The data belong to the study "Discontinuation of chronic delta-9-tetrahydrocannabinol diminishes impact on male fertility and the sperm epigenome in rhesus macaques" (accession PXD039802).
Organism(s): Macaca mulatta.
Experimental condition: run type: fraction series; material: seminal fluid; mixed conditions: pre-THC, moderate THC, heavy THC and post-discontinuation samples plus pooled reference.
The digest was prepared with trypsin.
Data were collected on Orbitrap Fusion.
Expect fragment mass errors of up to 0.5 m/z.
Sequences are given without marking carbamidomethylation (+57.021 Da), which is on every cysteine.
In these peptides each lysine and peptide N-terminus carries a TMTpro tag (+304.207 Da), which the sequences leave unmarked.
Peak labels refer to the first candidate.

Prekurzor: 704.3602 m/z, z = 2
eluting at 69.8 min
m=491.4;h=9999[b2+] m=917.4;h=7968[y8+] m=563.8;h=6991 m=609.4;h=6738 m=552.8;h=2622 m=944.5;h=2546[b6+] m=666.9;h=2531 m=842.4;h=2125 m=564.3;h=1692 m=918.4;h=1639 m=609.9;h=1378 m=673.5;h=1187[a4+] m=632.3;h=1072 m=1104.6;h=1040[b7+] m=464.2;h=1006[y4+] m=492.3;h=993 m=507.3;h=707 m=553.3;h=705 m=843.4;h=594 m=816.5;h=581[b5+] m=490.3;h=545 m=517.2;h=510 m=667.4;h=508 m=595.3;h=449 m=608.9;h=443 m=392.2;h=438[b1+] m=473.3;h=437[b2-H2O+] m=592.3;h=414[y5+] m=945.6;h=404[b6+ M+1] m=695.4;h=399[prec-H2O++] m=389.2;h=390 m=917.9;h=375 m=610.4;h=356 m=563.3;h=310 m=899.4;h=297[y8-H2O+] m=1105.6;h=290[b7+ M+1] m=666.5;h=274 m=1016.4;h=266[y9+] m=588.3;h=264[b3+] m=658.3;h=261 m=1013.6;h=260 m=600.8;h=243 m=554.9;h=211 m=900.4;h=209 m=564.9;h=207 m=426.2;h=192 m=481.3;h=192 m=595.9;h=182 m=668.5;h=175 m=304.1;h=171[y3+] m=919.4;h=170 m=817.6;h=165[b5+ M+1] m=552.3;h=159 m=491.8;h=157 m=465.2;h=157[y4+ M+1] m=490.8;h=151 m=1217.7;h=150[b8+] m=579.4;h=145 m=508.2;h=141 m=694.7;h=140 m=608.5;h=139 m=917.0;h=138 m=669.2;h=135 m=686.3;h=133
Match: SVPIDQCIDG
Est. probability: 0.99
Precursor error: +1.6 ppm | Share of listed intensity explained: 43% | Bond coverage: 7 of 9 | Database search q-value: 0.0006 | Neutral mass: 1406.706 Da | Specificity: one end was not made by the enzyme